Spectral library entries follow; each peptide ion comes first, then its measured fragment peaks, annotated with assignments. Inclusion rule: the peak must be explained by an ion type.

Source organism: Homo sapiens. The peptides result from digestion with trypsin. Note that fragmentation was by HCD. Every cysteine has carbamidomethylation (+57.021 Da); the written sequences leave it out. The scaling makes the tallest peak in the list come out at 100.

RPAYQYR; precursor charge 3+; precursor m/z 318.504
112.088 (3) <immonium R-NH3>
136.076 (100) <immonium Y>
157.109 (3) <y1-H2O>
158.093 (9) <y1-NH3>
175.120 (20) <y1>
207.114 (18) <int(AY-CO)>
235.108 (3) <int(AY)>
237.135 (3) <b2-NH3>
254.162 (52) <b2>
292.130 (3) <int(YQ)>
297.204 (8) <a3>
307.189 (15) <b3-H2O>
321.156 (6) <y2-NH3>
325.199 (90) <b3>
338.183 (61) <y2>
448.231 (8) <y3-H2O>
449.216 (48) <y3-NH3>
460.269 (12) <a4>
466.243 (50) <y3>
488.263 (23) <b4>
612.280 (6) <y4-NH3>
629.307 (5) <y4>
ID confidence: 0.99

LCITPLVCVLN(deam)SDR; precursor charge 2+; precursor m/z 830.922
133.043 (10) <immonium C(cam)>
175.119 (42) <y1>
183.149 (18) <int(PL-CO)>
197.129 (6) <int(IT-H2O)>
211.144 (20) <int(PL)>
213.159 (7) <int(LV)>
215.139 (23) <int(IT)>
246.127 (28) <a2>
274.122 (100) <b2>
310.211 (9) <int(PLV)>
357.158 (12) <int(CIT-H2O)>
375.169 (14) <int(CIT)>
377.178 (85) <y3>
387.207 (12) <b3>
470.242 (9) <b4-H2O>
492.204 (30) <y4>
605.291 (8) <y5>
864.388 (24) <y7>
963.459 (16) <y8>
1076.539 (7) <y9>
1173.596 (69) <y10>
1274.641 (18) <y11>
1387.729 (11) <y12>
ID confidence: 0.99

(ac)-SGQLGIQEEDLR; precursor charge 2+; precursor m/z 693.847
101.071 (10) <immonium Q>
102.055 (34) <a1>
158.092 (13) <y1-NH3>
169.061 (33) <b2-H2O>
175.119 (45) <y1>
186.087 (100) <int(GQ)>
187.071 (14) <b2>
201.123 (31) <int(DL-CO)>
229.118 (14) <int(DL)>
242.147 (10) <int(QL)>
288.202 (64) <y2>
297.119 (29) <b3-H2O>
315.129 (37) <b3>
485.234 (17) <b5>
532.269 (11) <y4>
629.327 (10) <y11++>
789.372 (14) <y6>
902.461 (12) <y7>
959.478 (88) <y8>
1072.564 (23) <y9>
ID confidence: 0.99

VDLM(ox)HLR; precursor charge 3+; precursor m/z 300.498
110.072 (3) <immonium H>
175.120 (15) <y1>
187.109 (8) <a2>
201.124 (45) <int(DL-CO)>
213.135 (8) <y3++>
215.103 (3) <b2>
229.119 (11) <int(DL)>
254.654 (15) <y4-CH4SO++>
286.653 (15) <y4++>
288.204 (15) <y2>
311.197 (13) <y5-CH4SO++>
343.195 (31) <y5++>
368.710 (50) <y6-CH4SO++>
376.154 (2) <int(DLM(ox))>
391.705 (7) <y6-H2O++>
400.709 (100) <y6++>
425.263 (44) <y3>
508.301 (39) <y4-CH4SO>
513.211 (2) <int(DLM(ox)H)>
572.300 (25) <y4>
ID confidence: 0.99